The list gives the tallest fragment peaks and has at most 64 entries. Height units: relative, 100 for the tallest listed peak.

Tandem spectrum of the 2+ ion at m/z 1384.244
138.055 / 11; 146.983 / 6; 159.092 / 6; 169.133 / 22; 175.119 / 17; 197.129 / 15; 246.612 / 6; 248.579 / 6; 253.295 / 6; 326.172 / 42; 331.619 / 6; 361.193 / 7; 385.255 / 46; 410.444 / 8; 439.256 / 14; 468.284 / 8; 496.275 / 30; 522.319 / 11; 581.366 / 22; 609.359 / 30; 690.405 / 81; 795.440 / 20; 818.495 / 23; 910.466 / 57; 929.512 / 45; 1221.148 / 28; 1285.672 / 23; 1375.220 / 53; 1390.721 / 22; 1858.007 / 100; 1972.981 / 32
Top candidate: PVELGLWDGPLSLSEVEQKPAHPLR
Confidence: secure
Close rivals: none close
PTMs: none | Formula: C126H199N33O37 | Monoisotopic mass: 2766.4705 Da | Explained intensity: 80% | Backbone bonds with an ion: 12 of 24 | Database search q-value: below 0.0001 | Protein match: Phosphatidylethanolamine-binding protein 1 (PEBP1, A0A8V0ZTA5) | Species: Gallus gallus
Marked peaks: 159.092 -> Imm-W, 169.133 -> a2, 175.119 -> y1, 197.129 -> b2, 326.172 -> b3, 385.255 -> y3, 439.256 -> b4, 468.284 -> a5, 496.275 -> b5, 522.319 -> y4, 581.366 -> a6, 609.359 -> b6, 690.405 -> y6, 795.440 -> b7, 818.495 -> y7, 910.466 -> b8, 929.512 -> y17²⁺, 1375.220 -> precursor-H2O²⁺, 1858.007 -> y17

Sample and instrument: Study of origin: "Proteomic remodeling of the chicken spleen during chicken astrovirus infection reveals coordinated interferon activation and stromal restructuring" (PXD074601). The material is from Gallus gallus. Sample conditions: strain: specific-pathogen-free White Leghorn; material: spleen; time: 4 days post-infection. Proteins were cut into peptides with trypsin. Note that the instrument was Q Exactive.